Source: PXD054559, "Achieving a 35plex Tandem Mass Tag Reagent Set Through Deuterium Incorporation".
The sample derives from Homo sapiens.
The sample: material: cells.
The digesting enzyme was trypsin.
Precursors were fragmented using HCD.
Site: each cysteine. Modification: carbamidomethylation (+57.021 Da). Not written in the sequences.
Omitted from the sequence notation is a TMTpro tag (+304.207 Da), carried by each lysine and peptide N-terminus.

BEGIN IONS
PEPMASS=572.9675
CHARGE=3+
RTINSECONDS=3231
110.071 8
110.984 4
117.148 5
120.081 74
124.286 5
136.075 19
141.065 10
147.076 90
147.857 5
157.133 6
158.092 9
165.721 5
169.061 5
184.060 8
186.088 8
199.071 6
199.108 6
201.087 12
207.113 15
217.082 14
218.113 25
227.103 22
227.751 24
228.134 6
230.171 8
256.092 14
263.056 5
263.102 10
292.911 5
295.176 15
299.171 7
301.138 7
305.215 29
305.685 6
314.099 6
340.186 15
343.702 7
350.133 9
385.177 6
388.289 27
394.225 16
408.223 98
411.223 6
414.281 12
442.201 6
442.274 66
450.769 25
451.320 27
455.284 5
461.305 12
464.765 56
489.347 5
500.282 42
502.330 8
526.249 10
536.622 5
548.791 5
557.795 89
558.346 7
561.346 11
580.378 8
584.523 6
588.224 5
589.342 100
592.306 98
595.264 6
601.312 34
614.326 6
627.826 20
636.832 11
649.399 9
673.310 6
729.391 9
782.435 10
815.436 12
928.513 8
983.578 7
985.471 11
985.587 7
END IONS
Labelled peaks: 110.071 -> immonium H, 120.081 -> immonium F, 147.076 -> y1, 158.092 -> int NA-CO, 186.088 -> int NA, 199.108 -> int PE-CO, 201.087 -> y2-NH3, 218.113 -> y2, 227.103 -> int PE, 228.134 -> int IN, 295.176 -> b2++, 299.171 -> int AIN, 305.215 -> intact tag, 340.186 -> int PEL, 343.702 -> b3++, 408.223 -> b4++, 411.223 -> int PELA, 414.281 -> a1, 442.274 -> b1, 464.765 -> b5++, 500.282 -> b6++, 526.249 -> int PELAD, 548.791 -> b7-H2O++, 557.795 -> b7++, 561.346 -> a2, 589.342 -> b2, 592.306 -> b8-H2O++, 601.312 -> b8++, 627.826 -> b9-H2O++, 636.832 -> b9++, 815.436 -> b4, 928.513 -> b5
Potential peptides: {"HFPELADSAINAQ": "secure, 99%"}
PTMs: only the fixed ones
Calculated monoisotopic mass: 1715.8803 Da
Matched intensity: 70%
Bond coverage: 11 of 12
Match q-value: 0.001
Source protein: Apoptosis inhibitor 5 (API5, Q9BZZ5)
Precursor neutral mass: 1715.881 Da
Specificity: one end was not made by the enzyme
Order not shown by the fragments: I10-N11